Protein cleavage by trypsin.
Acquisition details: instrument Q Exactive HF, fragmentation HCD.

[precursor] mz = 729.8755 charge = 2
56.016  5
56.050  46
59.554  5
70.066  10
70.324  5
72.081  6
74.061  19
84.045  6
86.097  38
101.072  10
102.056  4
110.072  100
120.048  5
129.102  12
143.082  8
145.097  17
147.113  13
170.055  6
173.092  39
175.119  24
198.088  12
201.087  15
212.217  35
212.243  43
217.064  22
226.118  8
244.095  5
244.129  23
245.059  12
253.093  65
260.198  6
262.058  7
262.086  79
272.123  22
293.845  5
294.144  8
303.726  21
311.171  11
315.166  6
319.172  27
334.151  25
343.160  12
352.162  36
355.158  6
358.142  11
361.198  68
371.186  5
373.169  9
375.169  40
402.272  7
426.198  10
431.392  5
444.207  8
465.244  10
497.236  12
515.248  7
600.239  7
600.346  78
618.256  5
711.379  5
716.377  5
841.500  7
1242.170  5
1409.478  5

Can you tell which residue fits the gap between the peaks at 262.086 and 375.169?
The gap is 113.083, which matches leucine or isoleucine (L/I), residue mass 113.084.

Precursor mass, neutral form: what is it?
With 1.00728 as the proton mass, (m/z − 1.00728) × 2 = 1457.736 Da.

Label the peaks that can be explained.
175.12 is y1+, 319.17 is y3+, 600.35 is y6+, 262.09 is b2+, 375.17 is b3+, 618.26 is b5+, 711.38 is y7-NH3+, 198.09 is b2-CH4SO+, 245.06 is b2-NH3+, 311.17 is b3-CH4SO+, 358.14 is b3-NH3+, 600.24 is b5-H2O+, 120.05 is a1+, 70.07 is immonium P, 84.05 is immonium E-H2O, 86.10 is immonium L/I, 101.07 is immonium Q, 102.06 is immonium E

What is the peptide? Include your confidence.
M[Oxidation]NLNELQPALGSR - very high

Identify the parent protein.
Large ribosomal subunit protein uL15 (rplO, A0ABM9MYD0), residues 1 to 13.

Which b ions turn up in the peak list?
b2, b3 and b5.

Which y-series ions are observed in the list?
y1, y3 and y6.